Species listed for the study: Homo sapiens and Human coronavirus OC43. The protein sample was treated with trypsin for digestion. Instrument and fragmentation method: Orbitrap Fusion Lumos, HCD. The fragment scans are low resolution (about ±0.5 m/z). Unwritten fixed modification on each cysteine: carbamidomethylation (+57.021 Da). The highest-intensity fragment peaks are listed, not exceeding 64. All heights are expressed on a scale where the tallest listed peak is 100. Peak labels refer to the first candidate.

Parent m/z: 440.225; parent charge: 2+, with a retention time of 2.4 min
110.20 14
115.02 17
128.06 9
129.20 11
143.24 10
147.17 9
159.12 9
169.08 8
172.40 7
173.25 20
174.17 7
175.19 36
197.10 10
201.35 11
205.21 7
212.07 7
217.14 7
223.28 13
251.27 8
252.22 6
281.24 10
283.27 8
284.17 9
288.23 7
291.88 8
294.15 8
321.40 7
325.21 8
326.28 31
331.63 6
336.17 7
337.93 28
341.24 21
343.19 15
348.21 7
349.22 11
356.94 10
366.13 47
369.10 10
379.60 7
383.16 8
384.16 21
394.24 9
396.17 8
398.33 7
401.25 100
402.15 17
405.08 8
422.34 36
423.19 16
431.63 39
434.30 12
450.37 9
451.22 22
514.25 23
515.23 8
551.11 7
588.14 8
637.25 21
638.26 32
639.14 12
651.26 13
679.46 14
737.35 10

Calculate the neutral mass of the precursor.
878.435 Da, obtained as 2 × (m/z − 1.00728).

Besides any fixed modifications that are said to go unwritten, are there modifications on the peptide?
None to report.

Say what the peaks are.
115.02: b2, 175.19: y1, 212.07: b3-NH3, 326.28: y5²⁺, 348.21: b4-H2O, 366.13: b4, 384.16: y3-NH3, 401.25: y3, 402.15: y3 M+1, 431.63: prec-H2O²⁺, 451.22: a5, 514.25: y4, 515.23: y4 M+1, 651.26: y5

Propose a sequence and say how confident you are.
GGNHIPER
Confidence: 99%

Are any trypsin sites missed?
The peptide contains none.

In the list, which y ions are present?
y1, y3, y4 and y5.

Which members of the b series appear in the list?
b2 and b4.